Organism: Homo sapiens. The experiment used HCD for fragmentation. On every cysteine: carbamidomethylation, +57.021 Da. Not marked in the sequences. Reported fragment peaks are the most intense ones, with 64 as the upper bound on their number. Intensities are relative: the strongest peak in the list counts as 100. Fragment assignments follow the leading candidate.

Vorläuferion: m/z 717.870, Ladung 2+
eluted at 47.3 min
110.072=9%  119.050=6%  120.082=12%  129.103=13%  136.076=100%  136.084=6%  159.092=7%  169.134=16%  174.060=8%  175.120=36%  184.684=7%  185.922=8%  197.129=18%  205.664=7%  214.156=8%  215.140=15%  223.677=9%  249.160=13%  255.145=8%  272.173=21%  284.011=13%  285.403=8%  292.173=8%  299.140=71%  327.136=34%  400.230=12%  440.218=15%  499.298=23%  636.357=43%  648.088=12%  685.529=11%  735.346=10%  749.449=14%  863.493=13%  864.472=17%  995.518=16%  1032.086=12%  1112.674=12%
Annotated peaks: 175.120 y1, 272.173 y2, 400.230 y3, 499.298 y4, 636.357 y5, 749.449 y6, 864.472 y7, 995.518 y8, 327.136 b2, 440.218 b3, 255.145 y2-NH3, 299.140 a2, 110.072 imm. H, 136.076 imm. Y
Top candidate: YYLMN(deam)IHVQPR
Probability: 0.85
PTMs: deamidation on N5; Chemical formula: C66H99N17O17S; Intensity explained: 62%; Bond coverage: 9 of 10; Neutral mass: 1433.725 Da; Stretches of unproven order: none